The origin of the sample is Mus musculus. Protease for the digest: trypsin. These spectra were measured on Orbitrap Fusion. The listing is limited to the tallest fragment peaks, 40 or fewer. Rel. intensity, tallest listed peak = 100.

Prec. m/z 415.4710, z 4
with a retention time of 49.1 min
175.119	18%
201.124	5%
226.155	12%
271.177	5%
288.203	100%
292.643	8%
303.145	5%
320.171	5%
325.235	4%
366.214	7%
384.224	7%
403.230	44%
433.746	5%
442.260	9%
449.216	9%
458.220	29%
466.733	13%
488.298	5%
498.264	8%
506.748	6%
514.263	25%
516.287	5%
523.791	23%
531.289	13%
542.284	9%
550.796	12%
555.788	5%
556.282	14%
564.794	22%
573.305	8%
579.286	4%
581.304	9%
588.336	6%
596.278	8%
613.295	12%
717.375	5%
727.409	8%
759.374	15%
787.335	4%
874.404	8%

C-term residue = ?
Arginine (R)

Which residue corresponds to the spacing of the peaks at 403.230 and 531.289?
Between the peaks lies a gap of 128.059, matching glutamine (Q), for which the residue mass is 128.059.

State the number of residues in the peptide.
The peptide has 14 residues.

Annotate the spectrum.
y1 175.119, b2 226.155, y2-NH3 271.177, y2 288.203, internal YR 320.171, b4-H2O 366.214, b4 384.224, y3 403.230, y7-NH3++ 433.746, y7++ 442.260, b8-NH3++ 458.220, b8++ 466.733, b5 498.264, b9-NH3++ 506.748, y4-NH3 514.263, y8++ 523.791, y4 531.289, b10-H2O++ 555.788, b10-NH3++ 556.282, b10++ 564.794, y9++ 581.304, b6 613.295, y6 727.409

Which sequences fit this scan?
KPGTNDYRPVQDLR 99%

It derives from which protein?
Gag-Pol polyprotein (gag-pro-pol, G4V4Z1), residues 760 to 773; number of other genes with the same peptide: 6.

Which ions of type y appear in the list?
y1, y2, y3, y4, y6, y7, y8 and y9.